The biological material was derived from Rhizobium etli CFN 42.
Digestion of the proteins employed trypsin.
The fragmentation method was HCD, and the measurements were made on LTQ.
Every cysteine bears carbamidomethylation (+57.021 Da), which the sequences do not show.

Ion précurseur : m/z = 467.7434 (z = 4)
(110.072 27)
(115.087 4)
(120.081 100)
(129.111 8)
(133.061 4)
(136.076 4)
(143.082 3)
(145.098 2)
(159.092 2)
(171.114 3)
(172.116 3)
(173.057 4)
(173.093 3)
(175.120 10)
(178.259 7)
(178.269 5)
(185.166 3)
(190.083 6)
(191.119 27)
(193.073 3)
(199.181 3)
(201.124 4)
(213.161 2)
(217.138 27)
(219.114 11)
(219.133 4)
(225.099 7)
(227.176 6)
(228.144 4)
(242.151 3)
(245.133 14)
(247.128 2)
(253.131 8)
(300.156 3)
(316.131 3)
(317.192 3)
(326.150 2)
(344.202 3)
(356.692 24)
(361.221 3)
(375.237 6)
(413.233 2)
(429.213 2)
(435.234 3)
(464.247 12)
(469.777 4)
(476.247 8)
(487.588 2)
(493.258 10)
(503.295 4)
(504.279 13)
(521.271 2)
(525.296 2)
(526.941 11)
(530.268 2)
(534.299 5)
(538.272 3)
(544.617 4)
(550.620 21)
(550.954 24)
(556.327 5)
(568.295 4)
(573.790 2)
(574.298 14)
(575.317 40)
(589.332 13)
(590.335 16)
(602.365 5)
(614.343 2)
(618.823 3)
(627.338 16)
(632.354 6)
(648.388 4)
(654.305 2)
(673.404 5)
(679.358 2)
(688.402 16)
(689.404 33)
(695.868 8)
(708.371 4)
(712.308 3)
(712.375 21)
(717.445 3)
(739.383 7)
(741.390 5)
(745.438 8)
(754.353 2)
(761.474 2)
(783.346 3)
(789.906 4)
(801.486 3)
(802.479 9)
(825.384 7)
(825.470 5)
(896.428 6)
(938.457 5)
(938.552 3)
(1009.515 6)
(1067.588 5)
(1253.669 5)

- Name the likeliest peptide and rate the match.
  FAATSHWELLHAEVTR
Match confidence: almost certain
Competing matches: -

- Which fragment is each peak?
  175.120	y1
375.237	y3
504.279	y4
575.317	y5
712.375	y6
356.692	y6++
413.233	y7++
938.552	y8
469.777	y8++
1067.588	y9
534.299	y9++
1253.669	y10
627.338	y10++
695.868	y11++
464.247	y11+++
739.383	y12++
493.258	y12+++
789.906	y13++
526.941	y13+++
550.620	y14+++
574.298	y15+++
219.114	b2
525.296	y9-H2O++
618.823	y10-NH3++
191.119	a2
115.087	int AA-CO
143.082	int AA
145.098	int AT-CO
173.093	int AT
199.181	int LL-CO
201.124	int VT
225.099	int SH
227.176	int LL
300.156	int AEV
316.131	int WE
326.150	int TSH
429.213	int WEL
110.072	H immonium
120.081	F immonium
159.092	W immonium
550.954	y14+++ isotope
Probable second peptide in the scan: MLVIDVSR/2 at m/z 466.77, with b2 245.133, b3 344.202, y3 361.221, y4 476.247, y5 589.332, y6 688.402, y7 801.486